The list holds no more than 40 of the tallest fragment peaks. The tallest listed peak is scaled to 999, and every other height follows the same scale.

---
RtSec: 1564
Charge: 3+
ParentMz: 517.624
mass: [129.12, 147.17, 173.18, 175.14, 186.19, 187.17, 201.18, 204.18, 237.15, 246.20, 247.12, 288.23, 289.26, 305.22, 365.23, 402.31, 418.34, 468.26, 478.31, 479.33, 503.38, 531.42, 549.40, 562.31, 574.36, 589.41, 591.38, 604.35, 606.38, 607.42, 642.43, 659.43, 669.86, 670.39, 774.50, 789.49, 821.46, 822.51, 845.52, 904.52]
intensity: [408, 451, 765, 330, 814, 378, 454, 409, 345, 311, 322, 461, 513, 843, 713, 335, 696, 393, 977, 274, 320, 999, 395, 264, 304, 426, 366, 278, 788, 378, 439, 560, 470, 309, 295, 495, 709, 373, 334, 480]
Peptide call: VHQILDDAQIITGK [very high, 99%]
PTMs: none | Molecular formula: C68H115N19O22 | Calculated mass: 1549.8464 Da | Intensity explained: 48% | Backbone bonds with an ion: 12 of 13 | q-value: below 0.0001 | Order taken from the database: V1-H2
Identified fragments: 147.17 y1 | 204.18 y2 | 305.22 y3 | 418.34 y4 | 531.42 y5 | 659.43 y6 | 845.52 y8 | 237.15 b2 | 365.23 b3 | 478.31 b4 | 591.38 b5 | 821.46 b7 | 129.12 y1-H2O | 186.19 y2-H2O | 479.33 b4 iso1 | 822.51 b7 iso1

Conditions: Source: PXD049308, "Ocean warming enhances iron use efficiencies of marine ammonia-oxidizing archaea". The sample was sourced from Nitrosopumilus maritimus SCM1. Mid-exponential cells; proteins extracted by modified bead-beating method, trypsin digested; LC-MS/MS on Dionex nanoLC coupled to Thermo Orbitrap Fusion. Sample conditions: strain: SCM1; material: whole cells; medium: trace metal clean medium with 1 mM ammonia. Digestion protease: trypsin. Instrument used: Orbitrap Fusion. MS2 resolution: low (0.5 m/z tolerance).